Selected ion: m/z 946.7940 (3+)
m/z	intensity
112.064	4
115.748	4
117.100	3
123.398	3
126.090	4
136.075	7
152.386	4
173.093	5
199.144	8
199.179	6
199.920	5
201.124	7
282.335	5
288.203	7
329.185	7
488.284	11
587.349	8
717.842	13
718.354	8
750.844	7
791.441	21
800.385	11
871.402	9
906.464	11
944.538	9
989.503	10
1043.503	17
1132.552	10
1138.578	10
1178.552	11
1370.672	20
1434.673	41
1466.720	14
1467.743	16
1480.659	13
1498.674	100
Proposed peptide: TAISQVEAGADIIAPSNM[Oxidation]M[Oxidation]DGFVAEIR
Confidence: 0.90
Modifications: oxidation on M18 and oxidation on M19
Elemental formula: C120H196N32O43S2
Error: +0.9 ppm
Matched intensity: 60%
Bonds covered: 8 of 26
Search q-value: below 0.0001
Observed mass: 2837.360 Da
Stretches of unproven order: T1-A2, I3-D11, I12-A14, P15-M19, G21-F22, A24-E25, I26-R27
Assignments: 1498.674 y13; 1434.673 y13-CH4SO; 791.441 y7; 1043.503 b11; 1480.659 y13-H2O; 906.464 y8; 488.284 y4; 989.503 y9-CH4SO; 1138.578 b12-H2O; 587.349 y5; 288.203 y2; 201.124 internal IS; 329.185 internal ISQ; 173.093 b2

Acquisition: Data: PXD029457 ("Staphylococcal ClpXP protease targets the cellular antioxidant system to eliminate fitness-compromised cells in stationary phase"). The specimen is from Staphylococcus aureus. Digestion: trypsin. Recorded on Orbitrap Fusion Lumos.